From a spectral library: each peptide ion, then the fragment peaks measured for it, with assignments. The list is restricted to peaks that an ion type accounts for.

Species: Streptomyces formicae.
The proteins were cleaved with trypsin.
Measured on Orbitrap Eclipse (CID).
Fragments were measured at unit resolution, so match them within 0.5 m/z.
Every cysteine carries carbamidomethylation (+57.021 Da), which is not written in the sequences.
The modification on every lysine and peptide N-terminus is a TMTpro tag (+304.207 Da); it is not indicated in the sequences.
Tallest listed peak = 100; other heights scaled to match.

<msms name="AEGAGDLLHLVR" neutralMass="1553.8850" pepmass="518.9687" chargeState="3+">
<mz_array>805.4 524.3 637.4 584.9 387.3 513.0 262.7 918.5 562.3 375.7 1031.5 525.4 641.3 690.8 376.2 806.3 461.7 505.3 175.0 638.4 319.2 633.3 497.3 274.2 459.7 507.2 433.2 750.4 403.2 919.5 922.5 388.3 1032.5 733.4 251.1 690.3 563.4</mz_array>
<intensity_array>100 92 67 62 51 49 45 43 41 34 31 29 28 27 26 23 21 20 19 19 19 19 18 16 14 13 13 12 12 10 10 9 9 8 8 7 7</intensity_array>
<ion>"b6" "y4" "y5" "b9++" "y3" "precursor-H2O+++" "y4++" "b7" "b3" "y6++" "b8" "y4 iso1" "b10++" "b11++" "b1" "b6 iso1" "y8++" "b2" "y1" "y5 iso1" "y5++" "b4" "y9++" "y2" "b7++" "b8-H2O++ or y4-NH3" "y7++" "y6" "b6++" "b7 iso1" "y8" "y3 iso1" "b8 iso1" "y6-NH3" "y6+++" "b5" "b3 iso1"</ion>
</msms>
Estimated probability: 0.99

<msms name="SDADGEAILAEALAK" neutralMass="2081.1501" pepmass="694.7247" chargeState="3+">
<mz_array>780.8 816.4 451.3 724.4 522.4 624.3 635.4 588.8 523.4 532.3 1063.5 504.4 706.4 617.5 475.7 835.6 1176.5 1064.4</mz_array>
<intensity_array>100 99 88 78 69 22 20 19 9 8 8 8 5 4 3 3 2 2</intensity_array>
<ion>"b13++" "b14++" "y1" "b12++" "y2" "b10++" "y3" "b9++" "y2 iso1" "b8++" "b8" "y2-H2O" "y4" "y3-H2O" "b7++" "y5" "b9" "b8 iso1"</ion>
</msms>
Estimated probability: 0.99

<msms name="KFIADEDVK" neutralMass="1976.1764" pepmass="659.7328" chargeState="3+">
<mz_array>592.4 909.5 714.4 550.4 499.5 794.5 534.9 763.9 451.2 980.5 442.9 795.5 369.2 665.4 551.4 1240.6 981.5 1093.5 776.5 1427.8 1183.6</mz_array>
<intensity_array>100 77 68 44 42 38 26 23 21 20 16 12 11 8 6 6 5 5 4 4 3</intensity_array>
<ion>"b5++" "y5" "b7++" "y2" "b3++" "y4" "b4++" "b8++" "y1" "y6" "b2++" "y4 iso1" "b1++" "y3" "y2 iso1" "y8" "y6 iso1" "y7" "y4-H2O" "b7" "b5"</ion>
</msms>
Estimated probability: 0.99

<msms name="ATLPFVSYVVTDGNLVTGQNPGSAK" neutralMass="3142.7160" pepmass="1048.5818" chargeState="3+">
<mz_array>763.5 941.6 1191.1 1163.6 451.3 877.6 991.1 1381.8 1062.6 1282.8 764.4 1262.7 933.6 1005.6 1164.6 1283.7 987.5 590.4 1382.7 1347.1 1338.2 641.9 1597.9 878.5 1032.6 522.4</mz_array>
<intensity_array>100 99 72 59 56 52 43 36 32 29 26 23 20 19 18 16 15 15 15 14 13 13 13 12 12 11</intensity_array>
<ion>"y5" "b15++" "b20++" "y9" "y1" "y6" "b16++" "b10" "y8" "b9" "y5 iso1" "y10" "b6" "y7" "y9 iso1" "b9 iso1" "y7-H2O" "b3" "b10 iso1" "b24++" "b24-H2O++" "b9++" "b12" "y6 iso1" "b17-H2O++" "y2"</ion>
</msms>
Estimated probability: 0.99